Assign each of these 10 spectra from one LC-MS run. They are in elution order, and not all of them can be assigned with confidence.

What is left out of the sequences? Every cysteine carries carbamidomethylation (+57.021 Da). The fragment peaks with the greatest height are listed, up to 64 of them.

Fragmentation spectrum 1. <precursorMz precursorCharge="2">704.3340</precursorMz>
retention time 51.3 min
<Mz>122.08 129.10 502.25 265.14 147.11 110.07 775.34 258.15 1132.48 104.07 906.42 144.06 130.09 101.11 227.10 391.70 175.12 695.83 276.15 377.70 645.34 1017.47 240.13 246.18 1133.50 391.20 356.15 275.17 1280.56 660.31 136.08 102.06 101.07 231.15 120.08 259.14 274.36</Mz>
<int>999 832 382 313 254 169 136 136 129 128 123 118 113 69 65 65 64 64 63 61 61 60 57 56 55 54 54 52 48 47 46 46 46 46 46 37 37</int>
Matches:
- KFDEIDSAPEEK (prob. 99%)
Mass error: -2.2 ppm
Share of listed intensity explained: 49%
Backbone bonds with an ion: 7 of 11
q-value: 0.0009
Fragment annotation: 129.10 = y1-H2O; 502.25 = y4; 147.11 = y1; 775.34 = y7; 258.15 = y2-H2O; 1132.48 = y10; 906.42 = b8; 130.09 = y1-NH3; 101.11 = a1; 276.15 = y2; 1017.47 = y9; 391.20 = b3; 660.31 = y6; 102.06 = E immonium; 120.08 = F immonium; 259.14 = b2-NH3

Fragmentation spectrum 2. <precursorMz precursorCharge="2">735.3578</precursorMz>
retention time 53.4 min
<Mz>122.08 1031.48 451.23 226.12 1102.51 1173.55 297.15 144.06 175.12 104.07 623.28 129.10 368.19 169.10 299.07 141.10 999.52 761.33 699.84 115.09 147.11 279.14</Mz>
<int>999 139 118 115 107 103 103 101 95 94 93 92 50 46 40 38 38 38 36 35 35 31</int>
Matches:
- APQAAGTIHGDFER (prob. 99%)
Mass error: -3.3 ppm
Share of listed intensity explained: 38%
Backbone bonds with an ion: 8 of 13
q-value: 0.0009
Fragment annotation: 1031.48 = y9; 451.23 = y3; 1102.51 = y10; 1173.55 = y11; 297.15 = b3; 175.12 = y1; 623.28 = y5; 368.19 = b4; 169.10 = b2; 141.10 = a2; 699.84 = y13²⁺; 279.14 = b3-H2O

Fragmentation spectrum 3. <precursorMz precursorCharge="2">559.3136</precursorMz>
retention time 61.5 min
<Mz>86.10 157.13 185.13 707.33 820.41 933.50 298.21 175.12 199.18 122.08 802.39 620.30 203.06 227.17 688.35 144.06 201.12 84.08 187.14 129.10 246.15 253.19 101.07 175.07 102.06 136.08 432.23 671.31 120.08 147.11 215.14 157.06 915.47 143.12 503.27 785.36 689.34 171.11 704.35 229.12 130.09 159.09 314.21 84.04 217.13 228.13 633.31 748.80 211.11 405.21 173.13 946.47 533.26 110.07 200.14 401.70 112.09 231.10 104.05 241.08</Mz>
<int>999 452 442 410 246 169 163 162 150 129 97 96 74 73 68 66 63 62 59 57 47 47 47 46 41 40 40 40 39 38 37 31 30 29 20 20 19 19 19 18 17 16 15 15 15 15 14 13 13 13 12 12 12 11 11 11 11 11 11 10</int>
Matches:
- AILLSSQTER (prob. 99%)
Mass error: -1.1 ppm
Share of listed intensity explained: 76%
Backbone bonds with an ion: 7 of 9
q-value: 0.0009
Fragment annotation: 86.10 = L/I immonium; 157.13 = a2; 185.13 = b2; 707.33 = y6; 820.41 = y7; 933.50 = y8; 298.21 = b3; 175.12 = y1; 199.18 = internal-IL-CO; 802.39 = y7-H2O; 620.30 = y5; 227.17 = internal-IL; 201.12 = internal-LS; 101.07 = Q immonium; 175.07 = internal-SS; 102.06 = E immonium; 157.06 = internal-SS-H2O; 314.21 = internal-LLS; 84.04 = E-H2O immonium; 405.21 = y3; 173.13 = internal-LS-CO; 533.26 = y4; 401.70 = y7-H2O²⁺; 112.09 = R-NH3 immonium; 231.10 = internal-TE

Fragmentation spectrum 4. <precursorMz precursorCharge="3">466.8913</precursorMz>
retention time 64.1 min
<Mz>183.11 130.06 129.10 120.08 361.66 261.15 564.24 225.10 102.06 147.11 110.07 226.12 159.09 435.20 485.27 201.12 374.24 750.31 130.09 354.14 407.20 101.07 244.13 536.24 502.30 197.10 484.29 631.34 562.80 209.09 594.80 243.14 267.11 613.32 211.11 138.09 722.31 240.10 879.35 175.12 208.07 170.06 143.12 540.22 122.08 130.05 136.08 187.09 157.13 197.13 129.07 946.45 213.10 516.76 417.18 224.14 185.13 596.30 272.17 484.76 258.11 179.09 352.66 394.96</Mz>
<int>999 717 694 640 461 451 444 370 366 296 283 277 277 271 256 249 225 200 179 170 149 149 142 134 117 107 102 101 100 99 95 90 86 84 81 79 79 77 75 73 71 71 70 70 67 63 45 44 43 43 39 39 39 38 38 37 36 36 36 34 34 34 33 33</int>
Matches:
- EVSHEWEQLNK (prob. 99%)
Mass error: -3.9 ppm
Share of listed intensity explained: 49%
Backbone bonds with an ion: 6 of 10
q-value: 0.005
Fragment annotation: 129.10 = y1-H2O; 261.15 = y2; 564.24 = b5-H2O; 102.06 = a1; 147.11 = y1; 110.07 = H immonium; 159.09 = W immonium; 435.20 = b4-H2O; 485.27 = y4-NH3; 201.12 = a2; 374.24 = y3; 750.31 = b6-H2O; 130.09 = y1-NH3; 354.14 = internal-SHE; 101.07 = Q immonium; 244.13 = y2-NH3; 502.30 = y4; 484.29 = y4-H2O; 631.34 = y5; 243.14 = y2-H2O; 613.32 = y5-H2O; 211.11 = b2-H2O; 879.35 = b7-H2O; 540.22 = internal-SHEW; 946.45 = y7

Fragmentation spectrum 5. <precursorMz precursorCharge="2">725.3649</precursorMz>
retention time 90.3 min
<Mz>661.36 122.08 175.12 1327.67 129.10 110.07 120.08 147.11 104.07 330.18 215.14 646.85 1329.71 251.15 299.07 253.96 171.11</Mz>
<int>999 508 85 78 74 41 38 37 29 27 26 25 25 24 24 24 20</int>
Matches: unassigned

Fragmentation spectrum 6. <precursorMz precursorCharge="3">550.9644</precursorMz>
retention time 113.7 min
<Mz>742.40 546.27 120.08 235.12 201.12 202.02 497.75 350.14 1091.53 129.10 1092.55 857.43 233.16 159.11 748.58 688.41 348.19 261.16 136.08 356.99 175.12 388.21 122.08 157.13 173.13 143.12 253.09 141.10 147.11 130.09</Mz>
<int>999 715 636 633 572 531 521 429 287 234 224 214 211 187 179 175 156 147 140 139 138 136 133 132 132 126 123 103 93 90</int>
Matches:
- SLFIVEECLSKTPK (prob. 85%)
Mass error: +0.9 ppm
Share of listed intensity explained: 34%
Backbone bonds with an ion: 5 of 13
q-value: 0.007
Fragment annotation: 546.27 = y9²⁺; 120.08 = F immonium; 201.12 = b2; 1091.53 = b9; 129.10 = y1-H2O; 348.19 = b3; 173.13 = a2; 147.11 = y1; 130.09 = y1-NH3

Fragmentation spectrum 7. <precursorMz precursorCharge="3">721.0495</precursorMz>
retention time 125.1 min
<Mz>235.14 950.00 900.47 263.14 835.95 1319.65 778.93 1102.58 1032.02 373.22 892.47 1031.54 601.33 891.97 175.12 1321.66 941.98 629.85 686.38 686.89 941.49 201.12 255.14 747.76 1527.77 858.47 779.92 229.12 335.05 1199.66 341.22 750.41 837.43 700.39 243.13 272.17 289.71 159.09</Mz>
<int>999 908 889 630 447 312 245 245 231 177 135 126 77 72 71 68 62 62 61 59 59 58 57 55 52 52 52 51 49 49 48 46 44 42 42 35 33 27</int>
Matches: unidentified

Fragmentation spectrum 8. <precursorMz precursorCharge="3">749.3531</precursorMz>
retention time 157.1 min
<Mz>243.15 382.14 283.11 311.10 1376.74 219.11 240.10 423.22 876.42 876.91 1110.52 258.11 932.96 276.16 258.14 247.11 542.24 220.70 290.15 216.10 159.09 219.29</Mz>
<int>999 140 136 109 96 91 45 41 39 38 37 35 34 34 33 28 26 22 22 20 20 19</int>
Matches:
- M(ox)YALSQAFAHGESVDSIFEK (prob. 90%)
Mass error: +0.6 ppm
Share of listed intensity explained: 32%
Backbone bonds with an ion: 6 of 19
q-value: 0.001
Fragment annotation: 382.14 = b3; 283.11 = a2; 311.10 = b2; 423.22 = y3; 876.42 = y16²⁺; 1110.52 = y10; 932.96 = y17²⁺; 276.16 = y2; 258.14 = y2-H2O; 247.11 = b2-CH4SO; 290.15 = internal-AFA

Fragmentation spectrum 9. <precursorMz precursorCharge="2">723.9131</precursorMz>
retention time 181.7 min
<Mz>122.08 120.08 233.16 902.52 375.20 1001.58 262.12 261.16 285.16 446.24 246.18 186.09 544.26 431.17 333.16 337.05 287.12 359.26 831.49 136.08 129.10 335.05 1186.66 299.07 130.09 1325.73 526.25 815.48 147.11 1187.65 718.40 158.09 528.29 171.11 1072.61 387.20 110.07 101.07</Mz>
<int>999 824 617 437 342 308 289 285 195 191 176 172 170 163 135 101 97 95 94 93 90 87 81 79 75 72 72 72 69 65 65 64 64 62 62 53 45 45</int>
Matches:
- LFNAVSVEDLIVK (prob. 99%)
Mass error: -0.9 ppm
Share of listed intensity explained: 67%
Backbone bonds with an ion: 8 of 12
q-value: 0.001
Fragment annotation: 120.08 = F immonium; 233.16 = a2; 902.52 = y8; 375.20 = b3; 1001.58 = y9; 262.12 = internal-FN; 261.16 = b2; 285.16 = internal-NAV; 446.24 = b4; 246.18 = y2; 186.09 = internal-NA; 431.17 = internal-SVED; 359.26 = y3; 129.10 = y1-H2O; 1186.66 = y11; 130.09 = y1-NH3; 815.48 = y7; 147.11 = y1; 158.09 = internal-NA-CO; 528.29 = b5-NH3; 171.11 = internal-AV

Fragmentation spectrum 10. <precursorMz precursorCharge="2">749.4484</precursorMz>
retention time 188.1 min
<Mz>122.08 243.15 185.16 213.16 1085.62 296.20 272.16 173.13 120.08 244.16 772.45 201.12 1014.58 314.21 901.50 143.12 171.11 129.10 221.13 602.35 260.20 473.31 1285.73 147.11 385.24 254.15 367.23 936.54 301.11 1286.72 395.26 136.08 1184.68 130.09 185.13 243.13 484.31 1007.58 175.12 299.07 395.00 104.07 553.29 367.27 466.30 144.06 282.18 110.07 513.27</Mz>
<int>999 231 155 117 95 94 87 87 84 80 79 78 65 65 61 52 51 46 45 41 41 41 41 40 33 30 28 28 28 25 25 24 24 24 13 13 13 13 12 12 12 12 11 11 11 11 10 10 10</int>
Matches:
- LVTVALEGIENVLK (prob. 99%)
Mass error: +0.6 ppm
Share of listed intensity explained: 39%
Backbone bonds with an ion: 10 of 13
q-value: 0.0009
Fragment annotation: 185.16 = a2; 213.16 = b2; 1085.62 = y10; 296.20 = b3-H2O; 272.16 = internal-TVA; 772.45 = y7; 1014.58 = y9; 314.21 = b3; 901.50 = y8; 129.10 = y1-H2O; 602.35 = y5; 260.20 = y2; 473.31 = y4; 1285.73 = y12; 147.11 = y1; 385.24 = internal-TVAL; 254.15 = internal-TVA-H2O; 395.26 = b4-H2O; 1184.68 = y11; 130.09 = y1-NH3; 484.31 = b5; 1007.58 = b10-H2O; 466.30 = b5-H2O

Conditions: Shipboard incubation experiments with natural coastal Antarctic phytoplankton communities tested whether zinc, iron and vitamin B12 limit growth. Seawater was amended with iron, zinc, B12, combinations, or the iron chelator desferrioxamine B, and the biomass was analysed by metaproteomics to detect zinc and iron stress proteins. Sample details: organism: marine phytoplankton community (marine metagenome); material: seawater particulate biomass on GFF filter; setting: coastal Antarctic surface ocean, shipboard incubation; treatment: iron + zinc. Digestion was done with trypsin. MS instrument: Orbitrap Fusion.